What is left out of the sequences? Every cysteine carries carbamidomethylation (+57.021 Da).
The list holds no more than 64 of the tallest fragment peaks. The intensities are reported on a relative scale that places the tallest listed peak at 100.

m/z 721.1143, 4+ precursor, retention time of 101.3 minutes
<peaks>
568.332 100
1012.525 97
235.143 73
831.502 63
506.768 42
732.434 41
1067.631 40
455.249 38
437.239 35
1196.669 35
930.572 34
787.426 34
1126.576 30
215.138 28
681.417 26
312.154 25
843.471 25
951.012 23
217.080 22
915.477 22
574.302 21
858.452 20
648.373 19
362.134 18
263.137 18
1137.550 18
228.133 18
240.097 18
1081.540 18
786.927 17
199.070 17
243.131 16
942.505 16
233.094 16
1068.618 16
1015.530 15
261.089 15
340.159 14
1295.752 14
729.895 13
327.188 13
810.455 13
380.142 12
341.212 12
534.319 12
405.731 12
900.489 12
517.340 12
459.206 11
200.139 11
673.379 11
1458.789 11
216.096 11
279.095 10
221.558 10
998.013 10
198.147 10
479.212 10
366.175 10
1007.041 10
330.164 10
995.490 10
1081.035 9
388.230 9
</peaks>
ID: VYDTLEMETNLNYVEHVVSQTLKR, 99%
Mods: none
Formula: C126H201N33O42S
Monoisotopic mass: 2880.4328 Da
Cleavages seen: 15 of 23
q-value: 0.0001
Protein match: Putative Deoxyhypusine synthase (NITMOv2_4302, A0A0K2GII3)
Location: 131-154
Species: Nitrospira moscoviensis
Measured neutral mass: 2880.428 Da
Annotation:
<peaks>
568.332 100 unknown
1012.525 97 unknown
235.143 73 a2
831.502 63 y7
506.768 42 unknown
732.434 41 y6
1067.631 40 y9
455.249 38 unknown
437.239 35 unknown
1196.669 35 y10
930.572 34 y8
787.426 34 unknown
1126.576 30 unknown
215.138 28 unknown
681.417 26 unknown
312.154 25 int. DTL-H2O
843.471 25 y14++
951.012 23 y16++
217.080 22 unknown
915.477 22 unknown
574.302 21 unknown
858.452 20 unknown
648.373 19 y11++
362.134 18 int. MET
263.137 18 b2
1137.550 18 unknown
228.133 18 unknown
240.097 18 unknown
1081.540 18 unknown
786.927 17 y13++
199.070 17 unknown
243.131 16 unknown
942.505 16 y16-NH3++
233.094 16 unknown
1068.618 16 unknown
1015.530 15 y17++
261.089 15 unknown
340.159 14 unknown
1295.752 14 y11
729.895 13 y12++
327.188 13 unknown
810.455 13 unknown
380.142 12 int. YDT
341.212 12 unknown
534.319 12 y9++
405.731 12 unknown
900.489 12 y15++
517.340 12 y4
459.206 11 int. DTLE
200.139 11 y3-NH3++
673.379 11 unknown
1458.789 11 y12
216.096 11 unknown
279.095 10 unknown
221.558 10 unknown
998.013 10 unknown
198.147 10 unknown
479.212 10 b4
366.175 10 int. VEH
1007.041 10 unknown
330.164 10 int. DTL
995.490 10 unknown
1081.035 9 unknown
388.230 9 unknown
</peaks>

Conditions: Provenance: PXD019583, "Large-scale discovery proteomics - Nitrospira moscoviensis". The material is from Nitrospira moscoviensis. The digesting enzyme was trypsin. Tandem mass spectra were obtained on Q Exactive.